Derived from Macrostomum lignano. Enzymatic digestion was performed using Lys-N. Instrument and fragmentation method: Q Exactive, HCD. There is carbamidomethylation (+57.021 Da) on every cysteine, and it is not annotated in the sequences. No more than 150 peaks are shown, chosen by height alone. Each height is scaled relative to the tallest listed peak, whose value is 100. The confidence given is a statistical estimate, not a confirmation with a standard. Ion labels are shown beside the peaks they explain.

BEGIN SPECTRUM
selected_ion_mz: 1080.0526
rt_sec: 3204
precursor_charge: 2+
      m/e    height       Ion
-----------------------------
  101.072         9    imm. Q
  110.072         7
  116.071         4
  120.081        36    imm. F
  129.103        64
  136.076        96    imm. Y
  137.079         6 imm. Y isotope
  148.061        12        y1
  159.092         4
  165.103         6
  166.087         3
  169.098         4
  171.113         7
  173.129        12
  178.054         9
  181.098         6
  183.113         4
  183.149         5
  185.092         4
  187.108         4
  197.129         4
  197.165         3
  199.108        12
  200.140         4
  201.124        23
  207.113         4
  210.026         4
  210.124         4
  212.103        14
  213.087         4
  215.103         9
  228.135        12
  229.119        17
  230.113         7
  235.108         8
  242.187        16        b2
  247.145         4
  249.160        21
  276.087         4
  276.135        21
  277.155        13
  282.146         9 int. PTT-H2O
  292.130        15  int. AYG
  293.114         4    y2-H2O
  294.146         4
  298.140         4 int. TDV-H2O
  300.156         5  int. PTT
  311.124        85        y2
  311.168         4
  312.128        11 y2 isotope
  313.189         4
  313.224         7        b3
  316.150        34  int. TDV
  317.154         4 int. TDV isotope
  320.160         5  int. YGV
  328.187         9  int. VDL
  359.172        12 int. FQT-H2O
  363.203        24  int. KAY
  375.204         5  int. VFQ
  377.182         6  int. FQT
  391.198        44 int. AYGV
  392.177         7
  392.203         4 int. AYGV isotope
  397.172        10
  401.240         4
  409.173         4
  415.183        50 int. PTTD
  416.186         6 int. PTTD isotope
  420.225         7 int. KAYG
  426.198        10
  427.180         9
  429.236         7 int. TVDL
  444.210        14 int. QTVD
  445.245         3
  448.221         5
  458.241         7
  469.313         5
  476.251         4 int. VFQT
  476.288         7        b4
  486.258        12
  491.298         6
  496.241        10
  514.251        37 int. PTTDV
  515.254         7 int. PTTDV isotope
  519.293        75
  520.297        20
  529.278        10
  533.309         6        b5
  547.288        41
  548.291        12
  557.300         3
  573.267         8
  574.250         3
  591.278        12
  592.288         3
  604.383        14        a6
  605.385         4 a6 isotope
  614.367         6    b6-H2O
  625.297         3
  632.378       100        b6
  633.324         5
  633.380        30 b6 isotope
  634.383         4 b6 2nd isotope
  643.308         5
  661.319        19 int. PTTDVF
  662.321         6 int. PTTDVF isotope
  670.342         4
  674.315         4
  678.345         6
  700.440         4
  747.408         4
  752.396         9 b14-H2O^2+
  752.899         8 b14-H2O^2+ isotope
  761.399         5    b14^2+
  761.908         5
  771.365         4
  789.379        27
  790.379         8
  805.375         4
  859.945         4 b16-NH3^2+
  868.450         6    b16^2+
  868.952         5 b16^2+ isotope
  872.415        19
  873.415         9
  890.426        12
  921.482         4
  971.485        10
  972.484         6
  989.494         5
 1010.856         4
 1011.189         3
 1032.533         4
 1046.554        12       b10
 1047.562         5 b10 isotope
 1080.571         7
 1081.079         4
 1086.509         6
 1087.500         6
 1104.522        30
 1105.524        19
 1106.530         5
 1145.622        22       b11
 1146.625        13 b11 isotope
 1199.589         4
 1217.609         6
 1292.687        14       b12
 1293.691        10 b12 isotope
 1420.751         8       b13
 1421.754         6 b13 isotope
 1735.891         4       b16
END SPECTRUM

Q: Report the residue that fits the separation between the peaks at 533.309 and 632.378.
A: The gap is 99.069, which matches valine (V), residue mass 99.068.

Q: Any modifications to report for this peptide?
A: No, nothing to report.

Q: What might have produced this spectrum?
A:
#1 IKAYGVPTTDVFQTVDLYE, high, 99%